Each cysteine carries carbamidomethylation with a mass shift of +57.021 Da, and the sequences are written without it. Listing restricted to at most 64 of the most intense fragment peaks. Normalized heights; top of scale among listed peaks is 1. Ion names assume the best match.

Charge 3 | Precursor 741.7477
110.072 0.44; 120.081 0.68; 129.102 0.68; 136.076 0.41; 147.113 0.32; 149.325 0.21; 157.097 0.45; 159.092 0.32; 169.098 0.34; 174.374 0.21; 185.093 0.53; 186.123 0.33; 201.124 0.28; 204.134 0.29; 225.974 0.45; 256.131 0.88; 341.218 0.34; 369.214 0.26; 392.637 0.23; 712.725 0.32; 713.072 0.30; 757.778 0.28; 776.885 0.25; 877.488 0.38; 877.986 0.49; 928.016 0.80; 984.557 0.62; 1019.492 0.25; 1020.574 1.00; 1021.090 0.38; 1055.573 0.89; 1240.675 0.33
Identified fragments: 1055.573 y9, 256.131 b3, 928.016 y17^2, 129.102 y1-18, 984.557 y18^2, 185.093 b2, 877.986 y16^2 isotope, 157.097 a2, 136.076 imm(Y), 877.488 y16^2, 341.218 a4, 169.098 internal PA, 1240.675 y11, 186.123 y2-18, 147.113 y1, 204.134 y2, 369.214 b4
Proposed peptide: SPALTALDITGKPLYTLTYGK
Match probability: 90%
Formula: C103H167N23O31; Calculated monoisotopic mass: 2222.2198 Da; Mass error: +0.6 ppm; Explained intensity: 60%; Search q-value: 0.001; Observed mass: 2222.221 Da

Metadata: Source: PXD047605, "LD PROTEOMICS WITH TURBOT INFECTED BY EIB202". Material from Scophthalmus maximus was analysed. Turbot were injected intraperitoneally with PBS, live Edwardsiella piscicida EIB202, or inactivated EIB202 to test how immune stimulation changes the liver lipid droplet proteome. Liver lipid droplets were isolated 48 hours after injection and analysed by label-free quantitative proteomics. The sample: material: liver lipid droplets; time: 48 hours post-injection; treatment: PBS injection (control). The digestion used trypsin. MS2 spectra: HCD, acquired on Q Exactive HF.